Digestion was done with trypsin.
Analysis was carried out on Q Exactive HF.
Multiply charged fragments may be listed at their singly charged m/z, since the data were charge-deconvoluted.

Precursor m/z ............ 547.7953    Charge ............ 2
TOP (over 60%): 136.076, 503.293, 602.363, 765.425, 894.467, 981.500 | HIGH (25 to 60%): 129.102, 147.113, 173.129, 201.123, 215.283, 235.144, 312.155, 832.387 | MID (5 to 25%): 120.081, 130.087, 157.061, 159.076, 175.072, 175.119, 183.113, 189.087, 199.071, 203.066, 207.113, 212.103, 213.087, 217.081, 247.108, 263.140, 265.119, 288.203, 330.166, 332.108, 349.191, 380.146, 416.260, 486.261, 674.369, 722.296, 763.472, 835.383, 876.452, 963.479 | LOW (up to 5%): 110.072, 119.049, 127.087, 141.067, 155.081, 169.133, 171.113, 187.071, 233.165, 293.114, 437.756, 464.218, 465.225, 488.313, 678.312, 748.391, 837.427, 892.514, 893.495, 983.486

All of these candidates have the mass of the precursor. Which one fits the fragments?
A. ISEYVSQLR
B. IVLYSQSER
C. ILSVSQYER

Choose A, ISEYVSQLR. Matching the b and y ions to the spectrum gives 10 for A, 2 for B and 2 for C.

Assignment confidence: confident
Peak labels: imm. Y at 136.076 | y8 at 981.500 | y4 at 503.293 | y6 at 765.425 | y5 at 602.363 | y7 at 894.467 | int(YV-28) at 235.144 | a2 at 173.129 | b2 at 201.123 | b3-18 at 312.155 | y1 at 175.119 | b2-18 at 183.113 | int(SEY) at 380.146 | int(SE) at 217.081 | int(YV) at 263.140 | y2 at 288.203 | y7-18 at 876.452 | y3 at 416.260 | int(EY-28) at 265.119 | b3 at 330.166 | int(SE-28) at 189.087 | int(SE-18) at 199.071 | int(EY) at 293.114